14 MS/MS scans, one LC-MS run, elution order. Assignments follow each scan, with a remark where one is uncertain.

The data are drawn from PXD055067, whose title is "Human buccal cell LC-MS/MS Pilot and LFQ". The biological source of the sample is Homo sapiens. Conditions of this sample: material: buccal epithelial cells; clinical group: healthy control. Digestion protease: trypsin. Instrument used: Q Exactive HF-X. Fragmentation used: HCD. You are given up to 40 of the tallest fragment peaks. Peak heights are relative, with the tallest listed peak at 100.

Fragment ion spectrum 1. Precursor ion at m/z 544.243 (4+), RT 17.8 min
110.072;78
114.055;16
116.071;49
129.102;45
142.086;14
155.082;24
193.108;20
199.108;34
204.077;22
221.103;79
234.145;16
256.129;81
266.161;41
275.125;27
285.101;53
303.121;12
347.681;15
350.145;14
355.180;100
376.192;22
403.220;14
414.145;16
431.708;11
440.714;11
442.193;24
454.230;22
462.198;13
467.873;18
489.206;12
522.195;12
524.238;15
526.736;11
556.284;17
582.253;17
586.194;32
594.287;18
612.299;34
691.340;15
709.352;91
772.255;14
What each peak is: [(116.071, "y1 +P"), (199.108, "y2 +T(-18.01)"), (256.129, "y3 +G"), (442.193, "y5 +GE"), (612.299, "y7 +GL"), (709.352, "y8 +P"), (556.284, "y11^2 +HHK"), (285.101, "b2 +M(+15.99)H"), (414.145, "b3 +E"), (586.194, "b5 +GD"), (772.255, "b7 +EG"), (489.206, "b13^3"), (594.287, "y7-18"), (691.340, "y8-18"), (221.103, "b2-64"), (350.145, "b3-64"), (522.195, "b5-64"), (155.082, "GP internal"), (266.161, "HK internal"), (275.125, "HH internal"), (403.220, "HHK internal"), (454.230, "PGLGE internal"), (110.072, "immonium H")]
Rank 1: M(+15.99)HEGDEGPGHHHKPGLGEGT(-18.01)P
Confidence in the match: 70%
Alternatives: M(+15.99)HEGDEGPGHHHKPGLGE(-18.01)GTP - 10%
Positional isomers that this scan does not fully resolve.

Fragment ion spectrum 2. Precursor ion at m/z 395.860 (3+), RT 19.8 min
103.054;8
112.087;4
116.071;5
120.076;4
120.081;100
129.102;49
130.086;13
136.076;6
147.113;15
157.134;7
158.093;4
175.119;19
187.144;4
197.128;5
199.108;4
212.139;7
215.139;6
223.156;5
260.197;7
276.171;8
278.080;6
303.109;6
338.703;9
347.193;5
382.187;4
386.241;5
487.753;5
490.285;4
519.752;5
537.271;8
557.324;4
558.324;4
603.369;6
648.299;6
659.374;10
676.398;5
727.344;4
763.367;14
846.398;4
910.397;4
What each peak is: [(147.113, "y1 +K"), (260.197, "y2 +I"), (537.271, "y4 +M(+31.99)N"), (763.367, "y6 +PE"), (382.187, "y6^2"), (910.397, "y7 +M(+15.99)"), (519.752, "y8^2 +K"), (276.171, "b2 +FK"), (129.102, "y1-18"), (130.086, "y1-17"), (648.299, "y5-18"), (846.398, "y7-64"), (487.753, "y8-64^2"), (278.080, "M(+31.99)N internal"), (120.081, "immonium F")]
Rank 1: FKM(+15.99)PEM(+31.99)NIK
Confidence in the match: 85%
Theoretical neutral mass: 1184.5570 Da
Explained intensity: 62%

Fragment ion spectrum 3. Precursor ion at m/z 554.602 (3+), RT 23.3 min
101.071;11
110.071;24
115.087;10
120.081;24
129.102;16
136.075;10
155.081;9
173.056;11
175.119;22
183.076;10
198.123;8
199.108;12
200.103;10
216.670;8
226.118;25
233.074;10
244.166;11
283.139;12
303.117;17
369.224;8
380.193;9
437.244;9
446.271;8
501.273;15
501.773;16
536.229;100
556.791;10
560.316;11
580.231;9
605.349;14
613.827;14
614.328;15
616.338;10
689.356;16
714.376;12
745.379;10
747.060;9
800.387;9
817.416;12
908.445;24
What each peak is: [(175.119, "y1 +R"), (446.271, "y4 +GTL"), (560.316, "y5 +N"), (689.356, "y6 +E"), (817.416, "y7 +Q"), (200.103, "b2 +QA"), (800.387, "y7-17"), (183.076, "b2-17"), (283.139, "b3-64"), (580.231, "b5-18"), (101.071, "a1"), (110.071, "immonium H"), (120.081, "immonium F")]
Rank 1: QAM(+15.99)NHFVQENGTLR with an M+1 precursor
Confidence in the match: 85%
Theoretical neutral mass: 1659.7787 Da
Explained intensity: 30%

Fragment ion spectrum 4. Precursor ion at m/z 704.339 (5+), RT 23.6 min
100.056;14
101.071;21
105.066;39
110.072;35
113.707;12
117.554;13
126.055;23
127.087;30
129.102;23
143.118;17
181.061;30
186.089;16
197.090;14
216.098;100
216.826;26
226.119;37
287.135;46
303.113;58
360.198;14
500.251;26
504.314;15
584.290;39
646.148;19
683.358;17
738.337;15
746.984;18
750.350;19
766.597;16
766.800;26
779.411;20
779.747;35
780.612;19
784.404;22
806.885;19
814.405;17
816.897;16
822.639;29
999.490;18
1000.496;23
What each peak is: [(360.198, "y4"), (584.290, "y6 +SH"), (683.358, "y7 +V"), (784.404, "y8 +T"), (999.490, "y10 +SQ"), (500.251, "y10^2"), (216.098, "b2 +SQ"), (287.135, "b3 +A"), (186.089, "GGA internal"), (101.071, "immonium Q"), (110.072, "immonium H")]
Rank 1: SQAVTGGHTQIQAGSHTETVEQDRSQTVSHGGAR
Confidence in the match: 60%

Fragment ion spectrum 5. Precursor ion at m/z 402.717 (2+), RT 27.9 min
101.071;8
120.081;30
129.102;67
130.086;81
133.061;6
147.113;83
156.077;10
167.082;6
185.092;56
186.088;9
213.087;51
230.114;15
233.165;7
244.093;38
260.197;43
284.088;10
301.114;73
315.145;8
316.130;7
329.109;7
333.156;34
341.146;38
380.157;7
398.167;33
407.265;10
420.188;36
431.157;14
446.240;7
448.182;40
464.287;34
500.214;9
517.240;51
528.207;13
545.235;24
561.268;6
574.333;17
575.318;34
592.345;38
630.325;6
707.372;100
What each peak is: [(147.113, "y1 +K"), (260.197, "y2 +I"), (407.265, "y3 +F"), (464.287, "y4 +G"), (592.345, "y5 +Q"), (707.372, "y6 +D"), (213.087, "b2 +PD"), (341.146, "b3 +Q"), (398.167, "b4 +G"), (545.235, "b5 +F"), (129.102, "y1-18"), (130.086, "y1-17"), (575.318, "y5-17"), (380.157, "b4-18"), (528.207, "b5-17"), (185.092, "a2"), (517.240, "a5"), (186.088, "QG internal"), (244.093, "DQ internal"), (301.114, "DQG internal"), (333.156, "QGF internal"), (446.240, "QGFI internal"), (448.182, "DQGF internal"), (101.071, "immonium Q"), (120.081, "immonium F")]
Rank 1: PDQGFIK
Confidence in the match: 99%
Theoretical neutral mass: 803.4178 Da
Explained intensity: 86%
Termini: one end was not made by the enzyme

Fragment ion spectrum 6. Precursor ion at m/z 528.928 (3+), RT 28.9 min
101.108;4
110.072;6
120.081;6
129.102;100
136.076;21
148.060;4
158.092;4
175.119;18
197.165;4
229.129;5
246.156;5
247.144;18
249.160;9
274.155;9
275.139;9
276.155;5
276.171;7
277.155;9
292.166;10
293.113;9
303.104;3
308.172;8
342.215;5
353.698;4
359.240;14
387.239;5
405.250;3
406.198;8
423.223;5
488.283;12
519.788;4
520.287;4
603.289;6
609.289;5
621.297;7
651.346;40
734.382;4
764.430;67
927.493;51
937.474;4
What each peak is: [(148.060, "y1 +E"), (276.155, "y2 +K"), (423.223, "y3 +F"), (609.289, "y5 +GE"), (308.172, "b3 +LGH"), (621.297, "b6 +PDT"), (734.382, "b7 +L"), (406.198, "y3-17"), (603.289, "b6-18"), (101.108, "immonium K"), (110.072, "immonium H"), (120.081, "immonium F")]
Rank 1: LGHPDTLNQGEFKE
Confidence in the match: 90%
Theoretical neutral mass: 1583.7580 Da
Explained intensity: 13%
Termini: one end was not made by the enzyme

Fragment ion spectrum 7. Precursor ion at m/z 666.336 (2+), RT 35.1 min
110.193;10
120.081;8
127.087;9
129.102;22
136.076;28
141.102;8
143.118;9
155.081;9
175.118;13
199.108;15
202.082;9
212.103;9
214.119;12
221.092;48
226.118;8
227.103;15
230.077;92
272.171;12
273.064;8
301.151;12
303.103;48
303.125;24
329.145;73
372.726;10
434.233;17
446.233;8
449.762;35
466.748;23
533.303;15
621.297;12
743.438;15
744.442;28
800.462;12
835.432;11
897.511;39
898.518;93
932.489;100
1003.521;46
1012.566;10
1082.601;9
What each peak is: [(175.118, "y1 +R"), (272.171, "y2 +P"), (621.297, "y5 +M(+31.99)SV"), (835.432, "y7 +TL"), (932.489, "y8 +P"), (466.748, "y8^2"), (1003.521, "y9 +A"), (230.077, "b2 +ND"), (329.145, "b3 +V"), (202.082, "a2"), (301.151, "a3"), (199.108, "PT internal")]
Rank 1: NDVAPTLM(+31.99)SVPR
Confidence in the match: 90%
Theoretical neutral mass: 1330.6551 Da
Explained intensity: 42%

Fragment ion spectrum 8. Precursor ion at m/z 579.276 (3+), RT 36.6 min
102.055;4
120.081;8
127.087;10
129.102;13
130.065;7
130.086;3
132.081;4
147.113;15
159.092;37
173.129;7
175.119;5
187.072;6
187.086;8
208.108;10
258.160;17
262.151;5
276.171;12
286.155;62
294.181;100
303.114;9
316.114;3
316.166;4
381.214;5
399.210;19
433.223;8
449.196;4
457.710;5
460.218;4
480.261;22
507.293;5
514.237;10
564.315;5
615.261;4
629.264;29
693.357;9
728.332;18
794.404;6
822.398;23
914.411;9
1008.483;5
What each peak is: [(175.119, "y1 +R"), (262.151, "y2 +S"), (399.210, "y3 +H"), (514.237, "y4 +D"), (629.264, "y5 +D"), (728.332, "y6 +V"), (914.411, "y7 +W"), (457.710, "y7^2"), (615.261, "y10^2 +GEE"), (507.293, "b5"), (564.315, "b6 +G"), (693.357, "b7 +E"), (822.398, "b8 +E"), (1008.483, "b9 +W"), (449.196, "y7-17^2"), (208.108, "b2-18"), (794.404, "a8"), (316.114, "GEE internal"), (102.055, "immonium E"), (159.092, "immonium W")]
Rank 1: QPT(-18.01)VVGEEWVDDHSR
Confidence in the match: 80%

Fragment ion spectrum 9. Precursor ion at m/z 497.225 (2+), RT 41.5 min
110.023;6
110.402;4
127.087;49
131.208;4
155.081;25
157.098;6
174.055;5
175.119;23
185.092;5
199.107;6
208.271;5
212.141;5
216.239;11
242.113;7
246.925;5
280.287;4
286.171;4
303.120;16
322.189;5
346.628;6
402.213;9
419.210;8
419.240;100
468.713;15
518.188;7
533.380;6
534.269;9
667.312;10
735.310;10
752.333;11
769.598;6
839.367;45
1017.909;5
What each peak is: [(175.119, "y1 +R"), (322.189, "y2 +F"), (419.240, "y3 +P"), (534.269, "y4 +D"), (752.333, "y5 +W(+31.99)"), (839.367, "y6 +S"), (468.713, "y7^2 +P"), (155.081, "b2 +GP"), (242.113, "b3 +S"), (402.213, "y3-17"), (735.310, "y5-17"), (127.087, "a2"), (157.098, "PS-28 internal"), (185.092, "PS internal"), (518.188, "PSW(+31.99)D internal")]
Rank 1: GPSW(+31.99)DPFR
Confidence in the match: 90%
Theoretical neutral mass: 992.4352 Da
Explained intensity: 74%

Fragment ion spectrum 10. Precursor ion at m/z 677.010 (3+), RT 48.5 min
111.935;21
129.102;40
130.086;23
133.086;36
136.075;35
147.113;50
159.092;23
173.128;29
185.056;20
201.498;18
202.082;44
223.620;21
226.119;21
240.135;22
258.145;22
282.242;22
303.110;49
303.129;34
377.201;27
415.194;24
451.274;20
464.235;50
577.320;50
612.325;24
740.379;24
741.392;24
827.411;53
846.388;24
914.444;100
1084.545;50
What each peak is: [(147.113, "y1 +K"), (377.201, "y3 +TE"), (464.235, "y4 +S"), (577.320, "y5 +L"), (740.379, "y6 +Y"), (827.411, "y7 +S"), (914.444, "y8 +S"), (1084.545, "y10 +GL"), (202.082, "b2 +SN"), (303.129, "b3 +T"), (129.102, "y1-18"), (130.086, "y1-17"), (258.145, "y2-18"), (223.620, "y4-18^2"), (185.056, "b2-17"), (136.075, "immonium Y")]
Rank 1: SNTLERSGVGLSSYLSTEK with an M+1 precursor
Confidence in the match: 85%
Theoretical neutral mass: 2027.0171 Da
Explained intensity: 64%

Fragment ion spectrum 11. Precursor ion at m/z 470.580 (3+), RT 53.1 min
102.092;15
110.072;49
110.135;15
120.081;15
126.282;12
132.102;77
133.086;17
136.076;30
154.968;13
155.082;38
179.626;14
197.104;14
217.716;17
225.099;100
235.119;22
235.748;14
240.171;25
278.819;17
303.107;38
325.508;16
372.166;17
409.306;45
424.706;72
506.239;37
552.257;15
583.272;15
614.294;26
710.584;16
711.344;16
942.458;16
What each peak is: [(132.102, "y1 +L"), (225.099, "b2 +SH"), (372.166, "b3 +F"), (614.294, "b5 +EL"), (711.344, "b6 +P"), (424.706, "b7^2 +H"), (506.239, "b8^2 +Y"), (583.272, "b10^2 +PG"), (197.104, "a2"), (155.082, "PG internal"), (235.119, "PH internal"), (552.257, "PHYPG internal"), (110.072, "immonium H"), (120.081, "immonium F"), (136.076, "immonium Y")]
Rank 1: SHFELPHYPGLL
Confidence in the match: 99%
Theoretical neutral mass: 1408.7139 Da
Explained intensity: 65%
Termini: one end was not made by the enzyme

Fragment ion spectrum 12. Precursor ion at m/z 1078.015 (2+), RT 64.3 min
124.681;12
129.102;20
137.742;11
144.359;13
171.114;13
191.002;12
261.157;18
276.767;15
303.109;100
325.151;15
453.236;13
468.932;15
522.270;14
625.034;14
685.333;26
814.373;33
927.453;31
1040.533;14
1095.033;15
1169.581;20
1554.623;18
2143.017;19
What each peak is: [(261.157, "y2 +NK"), (522.270, "y4 +NF"), (685.333, "y5 +Y"), (814.373, "y6 +E"), (927.453, "y7 +L"), (1040.533, "y8 +I"), (1169.581, "y9 +E"), (129.102, "y1-18")]
Rank 1: TASGPTEDQVEILEYNFNK
Confidence in the match: 90%
Theoretical neutral mass: 2154.0117 Da
Explained intensity: 38%
Termini: one end was not made by the enzyme

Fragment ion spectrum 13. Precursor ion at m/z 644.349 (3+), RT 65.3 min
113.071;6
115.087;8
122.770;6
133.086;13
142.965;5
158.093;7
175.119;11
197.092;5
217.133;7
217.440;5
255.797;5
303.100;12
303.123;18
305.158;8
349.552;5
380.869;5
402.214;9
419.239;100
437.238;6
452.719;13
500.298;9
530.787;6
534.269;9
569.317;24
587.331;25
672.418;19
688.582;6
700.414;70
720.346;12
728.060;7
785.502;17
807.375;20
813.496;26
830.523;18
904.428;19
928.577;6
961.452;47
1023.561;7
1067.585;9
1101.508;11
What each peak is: [(175.119, "y1 +R"), (419.239, "y3 +PF"), (534.269, "y4 +D"), (720.346, "y5 +W"), (807.375, "y6 +S"), (904.428, "y7 +P"), (452.719, "y7^2"), (961.452, "y8 +G"), (500.298, "b4"), (587.331, "b5 +S"), (700.414, "b6 +L"), (813.496, "b7 +L"), (158.093, "y1-17"), (305.158, "y2-17"), (402.214, "y3-17"), (569.317, "b5-18"), (672.418, "a6"), (785.502, "a7")]
Rank 1: RVPFSLLRGPSWDPFR with an M+1 precursor
Confidence in the match: 90%
Theoretical neutral mass: 1929.0373 Da
Explained intensity: 71%

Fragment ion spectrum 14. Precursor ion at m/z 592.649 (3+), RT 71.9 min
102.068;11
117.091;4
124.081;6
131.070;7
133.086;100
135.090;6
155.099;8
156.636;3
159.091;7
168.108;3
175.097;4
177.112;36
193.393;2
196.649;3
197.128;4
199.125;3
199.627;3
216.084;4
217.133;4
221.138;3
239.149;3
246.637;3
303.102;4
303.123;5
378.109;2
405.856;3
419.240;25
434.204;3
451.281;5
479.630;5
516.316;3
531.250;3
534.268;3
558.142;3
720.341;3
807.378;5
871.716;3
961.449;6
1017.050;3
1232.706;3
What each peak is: [(419.240, "y3 +PFR"), (534.268, "y4 +D"), (720.341, "y5 +W"), (807.378, "y6 +S"), (961.449, "y8 +GP"), (197.128, "b2 +VP"), (159.091, "immonium W")]
Rank 1: VPFSLLRGPSWDPFR with an M+2 precursor
Confidence in the match: 85%
Theoretical neutral mass: 1772.9362 Da
Explained intensity: 17%